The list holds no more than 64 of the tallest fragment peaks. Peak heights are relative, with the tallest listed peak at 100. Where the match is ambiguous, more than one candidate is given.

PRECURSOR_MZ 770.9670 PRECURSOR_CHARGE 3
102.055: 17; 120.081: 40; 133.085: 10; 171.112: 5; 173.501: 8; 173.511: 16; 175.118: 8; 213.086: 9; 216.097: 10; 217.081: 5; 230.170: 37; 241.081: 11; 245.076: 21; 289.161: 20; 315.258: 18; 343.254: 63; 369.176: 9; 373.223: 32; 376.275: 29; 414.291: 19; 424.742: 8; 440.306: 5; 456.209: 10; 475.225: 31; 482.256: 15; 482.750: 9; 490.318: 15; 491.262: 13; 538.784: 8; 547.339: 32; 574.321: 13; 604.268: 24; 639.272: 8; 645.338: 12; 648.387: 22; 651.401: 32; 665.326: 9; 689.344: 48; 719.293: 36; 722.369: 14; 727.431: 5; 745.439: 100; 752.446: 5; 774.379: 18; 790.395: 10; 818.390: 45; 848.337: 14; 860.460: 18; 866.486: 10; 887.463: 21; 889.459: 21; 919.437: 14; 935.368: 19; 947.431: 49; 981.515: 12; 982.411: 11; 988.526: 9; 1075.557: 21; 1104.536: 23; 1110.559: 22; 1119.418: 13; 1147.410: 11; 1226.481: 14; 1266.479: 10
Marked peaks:
175.118 → y1
289.161 → y3
475.225 → y5
604.268 → y6
719.293 → y7
848.337 → y8
935.368 → y9
343.254 → b1
414.291 → b2
574.321 → b3
689.344 → b4
818.390 → b5
947.431 → b6
1119.418 → y11-H3PO4
1266.479 → y12-H3PO4
315.258 → a1
790.395 → a5
919.437 → a6
102.055 → Imm-E
120.081 → Imm-F
230.170 → cleaved tag
Candidate sequences:
1. (tmt)-IAC(cam)DEEFS(ph)DSEDEGEGGR [0.95]
Modified residues: a TMT 6/10/11-plex tag on the N-terminus, carbamidomethylation on C3 and phosphorylation on S8; Chemical formula: C86[13C]4H137N23[15N]O43PS; Precursor mass error: -1.8 ppm; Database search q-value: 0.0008; Protein: Histone deacetylase 2 (HDAC2, Q92769); Protein positions: 415-432; Species: Homo sapiens; Precursor neutral mass: 2309.879 Da; Order taken from the database: F7-D9, G14-E15
Probable co-eluting peptide: (tmt)-LPPNTNDEVDEDPTGNK(tmt) [z=3] - y1 376.275, b2 440.306, y2 490.318, y3 547.339, y4 648.387, b4 651.401, y5 745.439, b5 752.446, y6 860.460, b6 866.486, b7 981.515, y8 1104.536, b8 1110.559

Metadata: Organism: Homo sapiens. The sample: material: pituitary tumour tissue; clinical group: non-functioning pituitary tumour; extract: TiO2 phosphopeptide enrichment; tmt channels: non-invasive/non-recurrent (126), invasive (127, 129), recurrent (130); fraction: bRPLC fraction 2. Digestion enzyme: trypsin. Instrument = LTQ Orbitrap; fragmentation = HCD.